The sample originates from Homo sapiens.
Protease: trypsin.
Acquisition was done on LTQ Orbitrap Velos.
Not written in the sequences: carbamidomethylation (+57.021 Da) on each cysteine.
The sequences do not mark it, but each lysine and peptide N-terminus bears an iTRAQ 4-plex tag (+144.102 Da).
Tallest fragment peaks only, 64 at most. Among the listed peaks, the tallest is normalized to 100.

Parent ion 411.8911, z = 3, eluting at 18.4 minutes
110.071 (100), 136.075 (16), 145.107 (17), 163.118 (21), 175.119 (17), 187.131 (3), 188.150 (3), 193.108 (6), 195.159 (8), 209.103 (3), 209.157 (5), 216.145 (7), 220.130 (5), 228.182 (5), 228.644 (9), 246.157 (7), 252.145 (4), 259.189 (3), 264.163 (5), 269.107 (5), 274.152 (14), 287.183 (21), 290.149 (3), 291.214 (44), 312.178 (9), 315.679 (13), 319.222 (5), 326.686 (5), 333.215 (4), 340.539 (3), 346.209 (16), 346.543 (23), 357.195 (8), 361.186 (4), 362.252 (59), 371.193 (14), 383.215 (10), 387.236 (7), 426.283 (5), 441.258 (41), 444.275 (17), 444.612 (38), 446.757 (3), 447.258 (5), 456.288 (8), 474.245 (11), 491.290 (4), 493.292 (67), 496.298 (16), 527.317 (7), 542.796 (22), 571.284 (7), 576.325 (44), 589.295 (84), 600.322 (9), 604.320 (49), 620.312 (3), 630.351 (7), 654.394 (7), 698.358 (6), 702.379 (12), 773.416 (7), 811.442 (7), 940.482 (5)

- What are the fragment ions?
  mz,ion
110.071,immonium H
136.075,immonium Y
145.107,cleaved tag
188.150,a1+
216.145,b1+
259.189,a2+
269.107,int. HM
287.183,b2+
291.214,y1+
315.679,y4++
362.252,y2+
371.193,b6++
441.258,b4+
474.245,y7++
493.292,y3+
576.325,a5+
604.320,b5+
630.351,y4+

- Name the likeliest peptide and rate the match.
  AAPGYHMAK (99%)

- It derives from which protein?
  Glycogen phosphorylase, brain form (PYGB, P11216), residues 610 to 618; the same sequence is also encoded elsewhere (other genes: 3).

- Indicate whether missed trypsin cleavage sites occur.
  No.